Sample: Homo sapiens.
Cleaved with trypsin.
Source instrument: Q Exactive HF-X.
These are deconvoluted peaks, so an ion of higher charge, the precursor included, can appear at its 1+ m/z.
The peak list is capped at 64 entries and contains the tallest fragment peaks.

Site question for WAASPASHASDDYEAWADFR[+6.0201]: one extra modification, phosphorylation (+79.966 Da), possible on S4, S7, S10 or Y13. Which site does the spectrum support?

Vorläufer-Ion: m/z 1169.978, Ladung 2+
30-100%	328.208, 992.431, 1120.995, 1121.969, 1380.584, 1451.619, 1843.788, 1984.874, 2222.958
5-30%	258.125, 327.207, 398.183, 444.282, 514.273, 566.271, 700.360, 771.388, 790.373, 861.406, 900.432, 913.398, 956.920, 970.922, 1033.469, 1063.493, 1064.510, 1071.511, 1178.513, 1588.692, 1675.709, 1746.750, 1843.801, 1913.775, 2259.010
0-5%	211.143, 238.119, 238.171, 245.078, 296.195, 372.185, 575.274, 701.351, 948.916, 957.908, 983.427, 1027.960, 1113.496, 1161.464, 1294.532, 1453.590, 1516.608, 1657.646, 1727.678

Looking at y14 at 1675.709, y15 at 1746.750 and y16 at 1843.801, the match is with S4, not with S7. S4 fits y11 at 1380.584, y12 at 1451.619 and y14 at 1675.709; the alternative, S10, fails to. What is seen for y11 at 1380.584, y12 at 1451.619 and y14 at 1675.709 fits S4 and does not fit Y13. S4 is the modified position, so the peptide reads WAAS[+79.9663]PASHASDDYEAWADFR[+6.0201].

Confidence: high, 99%
Fragment annotation: b2 at 258.125 | y2 at 328.208 | b4-H3PO4 at 398.183 | y4 at 514.273 | b6-H3PO4 at 566.271 | y5 at 700.360 | y6 at 771.388 | b8-H3PO4 at 790.373 | b9-H3PO4 at 861.406 | y7 at 900.432 | y16-H2O^2 at 913.398 | y17-H3PO4^2 at 956.920 | y18-H3PO4^2 at 992.431 | y19-H3PO4^2 at 1027.960 | y8 at 1063.493 | prec-H3PO4^2 at 1120.995 | prec-NH3^2 at 1161.464 | y9 at 1178.513 | y11 at 1380.584 | y12 at 1451.619 | y13 at 1588.692 | y14 at 1675.709 | y15 at 1746.750 | y16 at 1843.801 | b18-H3PO4 at 1913.775